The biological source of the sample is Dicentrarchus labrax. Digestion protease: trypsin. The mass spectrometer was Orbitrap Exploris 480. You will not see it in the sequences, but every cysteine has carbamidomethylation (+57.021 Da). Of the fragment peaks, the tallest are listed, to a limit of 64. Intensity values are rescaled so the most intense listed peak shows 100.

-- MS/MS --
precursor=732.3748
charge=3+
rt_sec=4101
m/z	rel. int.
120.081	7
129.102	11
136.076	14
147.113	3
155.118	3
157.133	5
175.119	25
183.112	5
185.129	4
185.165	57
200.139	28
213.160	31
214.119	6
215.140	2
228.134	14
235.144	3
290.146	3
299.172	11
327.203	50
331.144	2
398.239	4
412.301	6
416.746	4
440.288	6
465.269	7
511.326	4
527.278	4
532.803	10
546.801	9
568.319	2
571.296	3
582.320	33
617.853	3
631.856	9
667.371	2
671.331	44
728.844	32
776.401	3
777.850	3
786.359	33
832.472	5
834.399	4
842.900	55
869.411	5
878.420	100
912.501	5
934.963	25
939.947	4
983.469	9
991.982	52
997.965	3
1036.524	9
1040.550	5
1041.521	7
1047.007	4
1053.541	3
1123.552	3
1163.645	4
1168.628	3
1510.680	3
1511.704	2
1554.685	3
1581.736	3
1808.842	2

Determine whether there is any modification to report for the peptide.
No, nothing to report.

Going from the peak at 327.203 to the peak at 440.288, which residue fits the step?
Observed 113.085, residue mass 113.084, matched to leucine or isoleucine (L/I).

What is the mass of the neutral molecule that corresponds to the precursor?
Taking the proton mass 1.00728 off the m/z and then multiplying by 3 gives 2194.103 Da.

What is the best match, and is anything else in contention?
LVNIAIDDSNSPYYALRDR, very high, 99%

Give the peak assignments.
{"immonium Y": 136.08, "internal-IA-CO": 157.13, "y1": 175.12, "internal-IA": 185.13, "a2": 185.17, "internal-NI-CO": 200.14, "b2": 213.16, "internal-VN": 214.12, "internal-NI": 228.13, "y2": 290.15, "internal-NIA": 299.17, "b3": 327.20, "internal-VNIA": 398.24, "b4": 440.29, "b5": 511.33, "y8^2+": 527.28, "y11^2+": 671.33, "y12^2+": 728.84, "y6-NH3": 776.40, "y13-NH3^2+": 777.85, "y13^2+": 786.36, "y14^2+": 842.90, "y15-H2O^2+": 869.41, "y15^2+": 878.42, "y16^2+": 934.96, "y17-NH3^2+": 983.47, "y17^2+": 991.98, "y8-NH3": 1036.52, "y18^2+": 1041.52, "y8": 1053.54, "y9-NH3": 1123.55, "y13-NH3": 1554.69}